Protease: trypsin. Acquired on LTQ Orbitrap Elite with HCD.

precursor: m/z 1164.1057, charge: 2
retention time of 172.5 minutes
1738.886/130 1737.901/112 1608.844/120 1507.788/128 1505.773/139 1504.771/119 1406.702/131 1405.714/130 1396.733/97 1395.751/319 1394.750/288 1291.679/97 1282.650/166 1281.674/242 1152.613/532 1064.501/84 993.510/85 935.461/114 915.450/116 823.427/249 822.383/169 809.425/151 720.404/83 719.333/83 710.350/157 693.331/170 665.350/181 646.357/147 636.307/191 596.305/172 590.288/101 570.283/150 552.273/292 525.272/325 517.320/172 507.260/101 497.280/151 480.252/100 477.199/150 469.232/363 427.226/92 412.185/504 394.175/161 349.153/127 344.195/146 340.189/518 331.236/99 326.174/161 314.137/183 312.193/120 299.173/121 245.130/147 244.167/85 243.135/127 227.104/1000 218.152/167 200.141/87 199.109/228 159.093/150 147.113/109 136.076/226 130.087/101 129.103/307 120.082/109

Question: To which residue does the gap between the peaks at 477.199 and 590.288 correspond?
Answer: Measured gap 113.089 versus residue mass 113.084: a match to leucine or isoleucine (L/I).

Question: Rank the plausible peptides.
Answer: YSPEIETILEPFVYEWIAK
Confidence: confident, 99%

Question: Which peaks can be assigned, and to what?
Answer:
  147.113 y1
  218.152 y2
  331.236 y3
  517.320 y4
  646.357 y5
  809.425 y6
  1152.613 y9
  1281.674 y10
  1394.750 y11
  1608.844 y13
  1737.901 y14
  477.199 b4
  590.288 b5
  719.333 b6
  129.103 y1-H2O
  130.087 y1-NH3
  200.141 y2-H2O
  915.450 b8-H2O
  314.137 int(SPE)
  340.189 int(PEI)
  469.232 int(PEIE)
  507.260 int(PFVY)
  570.283 int(PEIET)
  636.307 int(PFVYE)
  822.383 int(PFVYEW)
  120.082 immonium F
  136.076 immonium Y
  159.093 immonium W
  1395.751 y11 isotope

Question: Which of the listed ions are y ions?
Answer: y1, y2, y3, y4, y5, y6, y9, y10, y11, y13 and y14.